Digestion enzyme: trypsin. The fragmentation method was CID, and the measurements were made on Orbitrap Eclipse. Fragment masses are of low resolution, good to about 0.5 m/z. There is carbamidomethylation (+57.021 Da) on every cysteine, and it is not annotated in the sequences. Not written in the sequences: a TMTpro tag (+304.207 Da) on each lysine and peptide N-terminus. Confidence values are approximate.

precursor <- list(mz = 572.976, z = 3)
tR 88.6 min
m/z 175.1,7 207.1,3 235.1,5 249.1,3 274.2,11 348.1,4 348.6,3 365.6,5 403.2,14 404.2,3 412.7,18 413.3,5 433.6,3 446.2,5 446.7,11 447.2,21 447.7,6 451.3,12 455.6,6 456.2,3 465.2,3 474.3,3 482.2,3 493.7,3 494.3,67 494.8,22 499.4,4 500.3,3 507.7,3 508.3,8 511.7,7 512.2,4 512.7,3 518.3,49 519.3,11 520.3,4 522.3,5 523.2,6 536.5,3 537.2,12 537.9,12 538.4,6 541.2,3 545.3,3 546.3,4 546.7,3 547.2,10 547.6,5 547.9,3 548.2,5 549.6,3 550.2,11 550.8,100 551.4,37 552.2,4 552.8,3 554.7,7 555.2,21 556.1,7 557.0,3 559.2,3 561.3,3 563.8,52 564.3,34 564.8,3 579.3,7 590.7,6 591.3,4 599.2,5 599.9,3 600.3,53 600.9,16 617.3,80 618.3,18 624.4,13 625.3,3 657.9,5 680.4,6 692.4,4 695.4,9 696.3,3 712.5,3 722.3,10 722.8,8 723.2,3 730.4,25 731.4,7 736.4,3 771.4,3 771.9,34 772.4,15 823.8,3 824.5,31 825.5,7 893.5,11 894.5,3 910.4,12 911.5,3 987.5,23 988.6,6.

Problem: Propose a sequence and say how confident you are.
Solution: YGVAEYLVDEVR, 0.99

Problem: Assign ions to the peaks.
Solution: 175.1 y1, 274.2 y2, 403.2 y3, 404.2 y3+i, 447.2 y7(2+), 494.3 b6(2+), 518.3 y4, 519.3 y4+i, 547.2 y9(2+), 550.8 b7(2+), 600.3 b8(2+), 617.3 y5, 618.3 y5+i, 624.4 b3, 695.4 b4, 696.3 b4+i, 722.3 b10(2+), 730.4 y6, 731.4 y6+i, 771.9 b11(2+), 824.5 b5, 825.5 b5+i, 893.5 y7, 894.5 y7+i, 987.5 b6, 988.6 b6+i

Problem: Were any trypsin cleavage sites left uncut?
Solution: The peptide contains none.

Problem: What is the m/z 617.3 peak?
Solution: That peak, m/z 617.3, is y5: the last 5 residues (VDEVR), charge 1+.